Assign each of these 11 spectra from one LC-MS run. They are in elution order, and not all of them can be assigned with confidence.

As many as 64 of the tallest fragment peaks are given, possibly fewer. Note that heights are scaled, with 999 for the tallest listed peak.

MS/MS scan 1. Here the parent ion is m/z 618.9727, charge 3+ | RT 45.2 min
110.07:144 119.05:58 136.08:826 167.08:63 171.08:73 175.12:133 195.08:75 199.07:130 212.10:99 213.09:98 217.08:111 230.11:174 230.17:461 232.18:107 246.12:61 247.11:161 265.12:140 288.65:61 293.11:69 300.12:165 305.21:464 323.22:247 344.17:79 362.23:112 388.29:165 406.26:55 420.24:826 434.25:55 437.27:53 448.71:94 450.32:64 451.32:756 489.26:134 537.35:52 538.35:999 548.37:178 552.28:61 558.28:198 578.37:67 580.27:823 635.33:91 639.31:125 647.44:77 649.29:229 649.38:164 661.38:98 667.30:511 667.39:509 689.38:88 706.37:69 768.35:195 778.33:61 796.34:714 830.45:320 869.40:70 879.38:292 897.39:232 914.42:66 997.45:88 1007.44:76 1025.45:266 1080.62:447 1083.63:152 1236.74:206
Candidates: {"(+304.21)-N(+0.98)C(+57.02)SETQYESK(+304.21)": "confident, 99%"}
Ions assigned: 538.35 [y2]; 136.08 [imm(Y)]; 420.24 [b1]; 580.27 [b2]; 451.32 [y1]; 796.34 [b4]; 667.30 [b3]; 667.39 [y3]; 305.21 [tag ion]; 830.45 [y4]; 879.38 [b5-18]; 1025.45 [b6]; 897.39 [b5]; 649.29 [b3-18]; 768.35 [a4]; 230.11 [internal-TQ]; 649.38 [y3-18]; 265.12 [internal-YE-28]; 199.07 [internal-SE-18]; 639.31 [a3]; 217.08 [internal-SE]; 212.10 [internal-TQ-18]; 997.45 [a6]; 1007.44 [b6-18]; 869.40 [a5]; 293.11 [internal-YE]; 778.33 [b4-18]; 552.28 [a2]

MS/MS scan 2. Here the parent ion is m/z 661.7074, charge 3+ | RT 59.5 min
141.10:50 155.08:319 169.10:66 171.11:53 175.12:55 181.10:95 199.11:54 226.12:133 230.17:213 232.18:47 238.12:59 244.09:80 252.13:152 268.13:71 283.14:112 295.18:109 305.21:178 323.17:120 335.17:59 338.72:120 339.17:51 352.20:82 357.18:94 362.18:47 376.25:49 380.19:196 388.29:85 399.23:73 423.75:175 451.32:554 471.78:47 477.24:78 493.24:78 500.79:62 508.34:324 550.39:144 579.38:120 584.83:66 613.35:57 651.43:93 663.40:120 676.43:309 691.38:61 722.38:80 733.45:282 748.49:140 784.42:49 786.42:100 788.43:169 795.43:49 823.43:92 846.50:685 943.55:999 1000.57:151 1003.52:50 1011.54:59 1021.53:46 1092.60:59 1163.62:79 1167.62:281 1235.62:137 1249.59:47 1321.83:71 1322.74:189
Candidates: {"LERPPETPTVDPTVK(+304.21)": "confident, 99%"}
Ions assigned: 451.32 [y1]; 305.21 [tag ion]; 550.39 [y2]; 748.49 [y4]; 1235.62 [b11]; 651.43 [y3]; 823.43 [b7]; 722.38 [b6]; 399.23 [b3]; 1003.52 [b9-18]; 795.43 [a7]; 1021.53 [b9]

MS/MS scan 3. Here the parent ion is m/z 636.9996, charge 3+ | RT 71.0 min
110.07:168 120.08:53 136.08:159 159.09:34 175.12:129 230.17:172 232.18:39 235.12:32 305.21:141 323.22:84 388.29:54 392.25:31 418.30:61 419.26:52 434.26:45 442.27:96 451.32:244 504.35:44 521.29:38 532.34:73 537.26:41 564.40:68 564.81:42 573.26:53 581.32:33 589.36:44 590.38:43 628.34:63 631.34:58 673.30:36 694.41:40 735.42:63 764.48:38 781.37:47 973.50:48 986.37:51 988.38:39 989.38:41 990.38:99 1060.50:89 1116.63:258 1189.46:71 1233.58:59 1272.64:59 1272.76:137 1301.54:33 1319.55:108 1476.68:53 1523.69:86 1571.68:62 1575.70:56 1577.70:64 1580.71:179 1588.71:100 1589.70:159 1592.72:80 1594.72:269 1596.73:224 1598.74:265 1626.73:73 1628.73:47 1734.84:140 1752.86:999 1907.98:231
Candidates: {"(+304.21)-SEMEVQDAELK(+304.21) + a sodium ion in place of a proton (+21.982 Da) (site open)": "possible, 40%", "other": "possible, 60%"}
Ions assigned: 451.32 [y1]; 305.21 [tag ion]; 564.40 [y2]; 781.37 [b4]; 564.81 [y7^2]; 521.29 [b2]; 764.48 [y4]; 392.25 [b1]

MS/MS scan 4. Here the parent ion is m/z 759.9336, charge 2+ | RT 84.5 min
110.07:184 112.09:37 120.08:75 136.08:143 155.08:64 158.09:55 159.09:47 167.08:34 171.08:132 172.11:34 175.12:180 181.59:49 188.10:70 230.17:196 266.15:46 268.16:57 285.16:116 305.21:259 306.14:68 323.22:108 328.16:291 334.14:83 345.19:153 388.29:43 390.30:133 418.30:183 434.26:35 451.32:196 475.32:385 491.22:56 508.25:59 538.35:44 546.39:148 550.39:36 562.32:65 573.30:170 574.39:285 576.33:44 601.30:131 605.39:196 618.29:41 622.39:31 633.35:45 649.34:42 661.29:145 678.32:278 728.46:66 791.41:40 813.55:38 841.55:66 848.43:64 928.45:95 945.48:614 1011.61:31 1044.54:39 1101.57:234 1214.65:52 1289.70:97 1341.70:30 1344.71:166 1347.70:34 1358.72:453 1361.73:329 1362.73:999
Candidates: {"(+304.21)-LGVPGLP(+15.99)GYP(+15.99)GR": "likely, 75%", "other": "unlikely, 25%"}
Ions assigned: 945.48 [y9]; 475.32 [b2]; 328.16 [y3-17]; 574.39 [b3]; 678.32 [y6]; 305.21 [tag ion]; 1101.57 [y11]; 418.30 [b1]; 175.12 [y1]; 345.19 [y3]; 546.39 [a3]; 661.29 [y6-17]; 136.08 [imm(Y)]; 390.30 [a1]; 171.08 [internal-P(+15.99)G]; 601.30 [internal-PGLP(+15.99)GY]; 928.45 [y9-17]; 334.14 [internal-P(+15.99)GY]; 728.46 [b5]; 841.55 [b6]; 848.43 [y8]; 155.08 [internal-PG]; 508.25 [y4]; 268.16 [internal-PGL]; 491.22 [y4-17]; 158.09 [y1-17]; 791.41 [y7]; 1044.54 [y10]; 813.55 [a6]; 112.09 [imm(R-17)]; 1011.61 [b8]

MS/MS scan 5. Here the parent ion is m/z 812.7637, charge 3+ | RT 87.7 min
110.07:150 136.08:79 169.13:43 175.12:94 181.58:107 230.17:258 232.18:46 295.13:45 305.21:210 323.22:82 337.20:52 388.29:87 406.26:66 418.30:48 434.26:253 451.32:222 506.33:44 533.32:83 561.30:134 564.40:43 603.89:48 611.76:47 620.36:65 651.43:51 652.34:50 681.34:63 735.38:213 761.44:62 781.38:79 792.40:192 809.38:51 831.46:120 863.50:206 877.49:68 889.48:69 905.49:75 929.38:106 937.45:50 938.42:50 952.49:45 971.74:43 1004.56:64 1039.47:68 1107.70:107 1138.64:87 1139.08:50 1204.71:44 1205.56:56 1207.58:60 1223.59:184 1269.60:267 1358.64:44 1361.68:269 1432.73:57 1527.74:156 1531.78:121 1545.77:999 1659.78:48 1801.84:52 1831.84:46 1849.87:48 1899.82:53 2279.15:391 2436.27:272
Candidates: {"(+304.21)-EVSDGIVAPGYEEEALK(+304.21) plus a sodium ion in place of a proton (+21.982 Da), site not determined": "probable, 90%"}
Ions assigned: 2436.27 [prec]; 1361.68 [y9]; 434.26 [b1]; 451.32 [y1]; 735.38 [b4]; 305.21 [tag ion]; 792.40 [b5]; 1531.78 [y11]; 533.32 [b2]; 136.08 [imm(Y)]; 905.49 [b6]; 877.49 [a6]; 406.26 [a1]; 620.36 [b3]; 1004.56 [b7]; 681.34 [y9^2]; 1432.73 [y10]; 1801.84 [b14]; 952.49 [y15^2]; 564.40 [y2]

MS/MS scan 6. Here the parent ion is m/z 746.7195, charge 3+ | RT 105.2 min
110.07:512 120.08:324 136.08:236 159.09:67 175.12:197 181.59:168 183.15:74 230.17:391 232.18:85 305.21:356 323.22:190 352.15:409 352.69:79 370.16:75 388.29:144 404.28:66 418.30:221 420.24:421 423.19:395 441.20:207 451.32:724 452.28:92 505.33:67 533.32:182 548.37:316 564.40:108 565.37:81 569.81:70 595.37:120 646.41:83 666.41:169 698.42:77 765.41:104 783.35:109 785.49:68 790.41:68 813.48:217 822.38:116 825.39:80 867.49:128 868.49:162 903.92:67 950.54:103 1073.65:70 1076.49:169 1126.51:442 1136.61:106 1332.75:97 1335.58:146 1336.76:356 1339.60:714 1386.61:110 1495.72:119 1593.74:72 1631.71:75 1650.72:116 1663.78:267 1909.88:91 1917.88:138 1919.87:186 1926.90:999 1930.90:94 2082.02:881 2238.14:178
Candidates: {"(+304.21)-DLLTAYYDVDYEK(+304.21), carrying a sodium ion in place of a proton (+21.982 Da) at an undetermined site": "unlikely, 30%", "other": "likely, 70%"}
Ions assigned: 451.32 [y1]; 420.24 [b1]; 305.21 [tag ion]; 136.08 [imm(Y)]; 533.32 [b2]; 2238.14 [prec]; 1495.72 [b10]; 646.41 [b3]; 505.33 [a2]

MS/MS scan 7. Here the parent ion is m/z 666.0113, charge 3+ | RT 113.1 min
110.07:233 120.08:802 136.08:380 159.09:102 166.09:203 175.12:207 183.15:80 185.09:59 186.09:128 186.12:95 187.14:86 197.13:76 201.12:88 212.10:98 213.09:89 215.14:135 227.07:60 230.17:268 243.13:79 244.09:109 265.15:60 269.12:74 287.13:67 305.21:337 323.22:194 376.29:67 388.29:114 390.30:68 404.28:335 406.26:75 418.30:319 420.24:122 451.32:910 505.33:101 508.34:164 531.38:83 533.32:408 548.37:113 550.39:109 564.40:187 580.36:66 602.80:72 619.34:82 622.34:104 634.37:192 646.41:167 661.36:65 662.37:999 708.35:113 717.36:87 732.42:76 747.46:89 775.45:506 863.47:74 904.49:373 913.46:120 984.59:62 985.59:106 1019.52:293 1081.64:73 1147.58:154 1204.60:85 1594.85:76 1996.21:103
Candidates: {"(+304.21)-VEELEDQGQTLANVF": "confident, 99%"}
Ions assigned: 662.37 [b3]; 120.08 [imm(F)]; 775.45 [b4]; 533.32 [b2]; 904.49 [b5]; 305.21 [tag ion]; 404.28 [b1]; 1019.52 [b6]; 166.09 [y1]; 634.37 [a3]; 1147.58 [b7]; 215.14 [internal-TL]; 186.09 [internal-QG]; 244.09 [internal-DQ]; 505.33 [a2]; 747.46 [a4]; 187.14 [internal-TL-28]; 1204.60 [b8]; 243.13 [internal-EL]; 197.13 [internal-TL-18]; 269.12 [internal-GQT-18]; 287.13 [internal-GQT]; 376.29 [a1]; 265.15 [y2]

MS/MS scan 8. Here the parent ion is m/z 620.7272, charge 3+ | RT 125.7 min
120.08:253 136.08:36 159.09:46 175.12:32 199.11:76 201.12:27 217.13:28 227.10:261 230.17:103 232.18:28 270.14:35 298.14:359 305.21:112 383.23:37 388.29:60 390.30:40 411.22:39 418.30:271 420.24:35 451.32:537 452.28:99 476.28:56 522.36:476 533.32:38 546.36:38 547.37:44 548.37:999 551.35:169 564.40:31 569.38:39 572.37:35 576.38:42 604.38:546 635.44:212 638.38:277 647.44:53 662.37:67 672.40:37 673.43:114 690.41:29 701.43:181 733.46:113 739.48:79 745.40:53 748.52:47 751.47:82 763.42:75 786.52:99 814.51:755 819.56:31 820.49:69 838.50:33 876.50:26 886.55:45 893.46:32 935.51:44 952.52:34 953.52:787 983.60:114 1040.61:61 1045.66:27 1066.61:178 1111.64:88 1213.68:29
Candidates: {"(+304.21)-LWPLPEALLAK(+304.21) at M+1": "confident, 99%"}
Ions assigned: 814.51 [b4]; 604.38 [b2]; 451.32 [y1]; 522.36 [y2]; 298.14 [internal-PEA]; 418.30 [b1]; 635.44 [y3]; 701.43 [b3]; 673.43 [a3]; 305.21 [tag ion]; 786.52 [a4]; 1111.64 [b7]; 1040.61 [b6]; 748.52 [y4]; 159.09 [imm(W)]; 576.38 [a2]; 390.30 [a1]; 411.22 [internal-LPEA]; 819.56 [y5]; 1045.66 [y7]

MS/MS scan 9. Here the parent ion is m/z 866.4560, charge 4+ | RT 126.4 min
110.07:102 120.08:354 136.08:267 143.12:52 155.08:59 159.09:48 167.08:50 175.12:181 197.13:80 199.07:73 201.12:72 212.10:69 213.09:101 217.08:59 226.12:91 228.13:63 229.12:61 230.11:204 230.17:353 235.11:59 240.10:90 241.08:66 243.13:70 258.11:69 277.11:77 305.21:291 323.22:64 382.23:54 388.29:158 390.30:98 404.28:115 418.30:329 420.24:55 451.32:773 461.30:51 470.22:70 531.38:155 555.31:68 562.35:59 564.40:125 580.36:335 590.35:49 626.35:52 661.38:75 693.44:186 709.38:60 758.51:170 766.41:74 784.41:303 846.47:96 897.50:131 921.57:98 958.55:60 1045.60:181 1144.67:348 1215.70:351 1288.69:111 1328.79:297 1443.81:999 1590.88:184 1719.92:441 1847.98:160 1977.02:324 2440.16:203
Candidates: {"(+304.21)-SYATGIQAQGGTN(+0.98)INDAM(+15.99)LMAVQLLEK(+304.21)": "unlikely, 35%", "(+304.21)-SYATGIQAQGGTNIN(+0.98)DAM(+15.99)LMAVQLLEK(+304.21)": "unlikely, 30%", "(+304.21)-SYATGIQAQ(+0.98)GGTNINDAM(+15.99)LMAVQLLEK(+304.21)": "unlikely, 10%", "(+304.21)-SYATGIQAQGGTNINDAM(+15.99)LMAVQ(+0.98)LLEK(+304.21)": "unlikely, 5%", "other": "unlikely, 20%"}
Ions assigned (best match): 451.32 [y1]; 580.36 [y2]; 784.41 [b5]; 305.21 [tag ion]; 136.08 [imm(Y)]; 230.11 [internal-ATG]; 693.44 [y3]; 897.50 [b6]; 766.41 [b5-18]; 212.10 [internal-ATG-18]; 555.31 [b2]; 709.38 [b4-18]; 562.35 [y2-18]; 626.35 [b3]

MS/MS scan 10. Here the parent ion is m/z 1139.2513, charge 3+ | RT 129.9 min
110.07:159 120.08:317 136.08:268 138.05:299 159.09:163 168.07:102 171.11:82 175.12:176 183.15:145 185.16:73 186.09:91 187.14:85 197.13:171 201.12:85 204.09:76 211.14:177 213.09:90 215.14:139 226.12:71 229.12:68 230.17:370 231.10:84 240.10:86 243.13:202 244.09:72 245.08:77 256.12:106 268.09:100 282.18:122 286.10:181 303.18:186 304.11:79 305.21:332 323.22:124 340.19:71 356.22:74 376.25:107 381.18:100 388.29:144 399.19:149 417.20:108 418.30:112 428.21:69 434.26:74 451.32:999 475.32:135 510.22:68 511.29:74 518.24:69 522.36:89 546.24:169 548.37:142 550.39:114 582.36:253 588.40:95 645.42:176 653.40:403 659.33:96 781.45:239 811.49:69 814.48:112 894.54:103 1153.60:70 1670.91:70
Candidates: {"DSTLELVPIATQNYEAWLGQEYLQAMK(+304.21)": "probable, 90%"}
Ions assigned: 451.32 [y1]; 653.40 [y3]; 305.21 [tag ion]; 136.08 [imm(Y)]; 582.36 [y2]; 781.45 [y4]; 286.10 [b3-18]; 546.24 [b5]; 159.09 [imm(W)]; 399.19 [b4-18]; 282.18 [internal-PIA]; 417.20 [b4]; 894.54 [y5]; 659.33 [b6]; 304.11 [b3]; 511.29 [internal-PIATQ]; 356.22 [internal-LEL]; 428.21 [internal-LGQE]; 518.24 [a5]

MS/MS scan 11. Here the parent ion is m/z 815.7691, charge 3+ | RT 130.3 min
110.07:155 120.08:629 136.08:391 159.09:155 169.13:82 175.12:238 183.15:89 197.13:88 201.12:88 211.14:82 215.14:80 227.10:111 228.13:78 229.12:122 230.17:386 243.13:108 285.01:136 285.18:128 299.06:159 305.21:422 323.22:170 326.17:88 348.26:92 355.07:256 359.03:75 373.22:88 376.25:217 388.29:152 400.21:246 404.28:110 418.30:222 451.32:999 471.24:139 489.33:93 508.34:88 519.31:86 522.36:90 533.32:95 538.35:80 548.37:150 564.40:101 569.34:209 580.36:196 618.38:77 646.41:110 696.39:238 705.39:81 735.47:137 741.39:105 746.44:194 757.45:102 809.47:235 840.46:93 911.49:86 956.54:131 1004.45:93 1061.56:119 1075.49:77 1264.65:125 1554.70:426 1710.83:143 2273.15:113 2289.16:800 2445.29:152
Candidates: {"(+304.21)-ALEQFLQEYFDGNLK(+304.21), carrying a sodium ion in place of a proton (+21.982 Da) at an undetermined site": "probable, 90%"}
Ions assigned: 451.32 [y1]; 120.08 [imm(F)]; 305.21 [tag ion]; 136.08 [imm(Y)]; 376.25 [b1]; 746.44 [b4]; 2445.29 [prec]; 1710.83 [b11]; 735.47 [y4]; 564.40 [y2]; 489.33 [b2]; 348.26 [a1]; 618.38 [b3]

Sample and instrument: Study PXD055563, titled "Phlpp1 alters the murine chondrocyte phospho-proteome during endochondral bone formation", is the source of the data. Sample source (organism): Mus musculus. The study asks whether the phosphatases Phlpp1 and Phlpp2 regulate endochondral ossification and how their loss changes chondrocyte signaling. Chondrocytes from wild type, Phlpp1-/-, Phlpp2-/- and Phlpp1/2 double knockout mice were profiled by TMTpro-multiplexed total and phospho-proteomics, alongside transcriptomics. Recorded for this sample: material: chondrocytes; extract: total protein (unenriched); fraction: 02. Cleaved with trypsin. The instrument was Orbitrap Fusion Lumos.